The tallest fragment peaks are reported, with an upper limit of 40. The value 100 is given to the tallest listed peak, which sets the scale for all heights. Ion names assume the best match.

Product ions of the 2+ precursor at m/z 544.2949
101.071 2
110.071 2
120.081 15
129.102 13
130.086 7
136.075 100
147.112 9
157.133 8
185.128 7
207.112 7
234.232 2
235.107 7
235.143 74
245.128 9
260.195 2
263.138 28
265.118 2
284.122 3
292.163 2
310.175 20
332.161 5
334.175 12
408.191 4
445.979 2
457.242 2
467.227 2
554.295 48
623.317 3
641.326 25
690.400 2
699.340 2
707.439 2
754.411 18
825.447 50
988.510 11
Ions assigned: 147.11 = y1, 310.18 = y2, 457.24 = y3, 554.30 = y4, 641.33 = y5, 754.41 = y6, 825.45 = y7, 988.51 = y8, 263.14 = b2, 334.18 = b3, 129.10 = y1-H2O, 130.09 = y1-NH3, 292.16 = y2-H2O, 623.32 = y5-H2O, 245.13 = b2-H2O, 235.14 = a2, 157.13 = internal AL-CO, 185.13 = internal AL, 207.11 = internal YA-CO, 235.11 = internal YA, 332.16 = internal SPF, 408.19 = internal PFY, 120.08 = immonium F, 136.08 = immonium Y
Rank 1: VYALSPFYK
How sure: very high
Modified residues: none | Share of listed intensity explained: 95% | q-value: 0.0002 | Precursor neutral mass: 1086.575 Da | Order not shown by the fragments: none

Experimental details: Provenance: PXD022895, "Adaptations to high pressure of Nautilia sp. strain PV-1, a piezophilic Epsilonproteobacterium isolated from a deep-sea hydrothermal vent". The sample derives from Nautilia sp. PV-1. Conditions of this sample: strain: PV-1; material: cells; genome: NZ_CP026530. Proteolysis was carried out with trypsin. Run on Q Exactive HF.